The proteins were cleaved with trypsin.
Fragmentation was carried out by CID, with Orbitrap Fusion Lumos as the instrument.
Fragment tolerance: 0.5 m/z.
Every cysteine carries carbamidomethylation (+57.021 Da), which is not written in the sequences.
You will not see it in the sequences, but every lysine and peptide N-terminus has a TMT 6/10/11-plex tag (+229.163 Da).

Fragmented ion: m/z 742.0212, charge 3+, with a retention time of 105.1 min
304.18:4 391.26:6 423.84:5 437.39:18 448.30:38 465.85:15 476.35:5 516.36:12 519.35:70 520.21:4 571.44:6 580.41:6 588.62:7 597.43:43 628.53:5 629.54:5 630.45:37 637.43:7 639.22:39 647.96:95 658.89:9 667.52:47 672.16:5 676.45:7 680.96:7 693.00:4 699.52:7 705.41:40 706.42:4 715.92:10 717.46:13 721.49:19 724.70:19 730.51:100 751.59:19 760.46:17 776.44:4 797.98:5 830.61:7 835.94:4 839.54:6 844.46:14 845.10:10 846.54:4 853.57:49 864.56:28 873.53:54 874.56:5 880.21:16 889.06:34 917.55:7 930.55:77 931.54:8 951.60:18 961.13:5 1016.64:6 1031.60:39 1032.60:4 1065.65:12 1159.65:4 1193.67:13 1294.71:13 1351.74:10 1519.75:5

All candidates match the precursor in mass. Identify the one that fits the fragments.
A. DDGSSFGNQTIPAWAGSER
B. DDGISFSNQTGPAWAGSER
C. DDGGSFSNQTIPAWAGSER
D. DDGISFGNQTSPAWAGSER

Best fit: B

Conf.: 99%
Annotation: 304.18 y(2), 391.26 y(3), 437.39 y(8)++, 448.30 y(4), 465.85 y(9)++, 516.36 y(10)++, 519.35 y(5), 520.21 y(5) isotope, 571.44 y(11)-H2O++, 580.41 y(11)++, 597.43 b(9)++, 628.53 y(12)-H2O++, 630.45 b(4), 637.43 y(12)++, 639.22 b(10)-H2O++, 647.96 b(10)++, 667.52 b(11)-H2O++, 676.45 b(11)++, 680.96 y(13)++, 699.52 b(5)-H2O, 705.41 y(6), 706.42 y(6) isotope, 715.92 b(12)-H2O++, 717.46 b(5), 724.70 b(12)++, 751.59 b(13)-H2O++, 760.46 b(13)++, 776.44 y(7), 797.98 y(15)++, 844.46 b(14)-H2O++, 846.54 b(6)-H2O, 853.57 b(14)++, 864.56 b(6), 873.53 y(8), 874.56 y(8) isotope, 880.21 b(15)-H2O++, 889.06 b(15)++, 917.55 b(16)++, 930.55 y(9), 951.60 b(7), 961.13 b(17)++, 1016.64 b(18)-H2O++, 1031.60 y(10), 1032.60 y(10) isotope, 1065.65 b(8), 1159.65 y(11), 1193.67 b(9), 1294.71 b(10), 1351.74 b(11), 1519.75 b(13)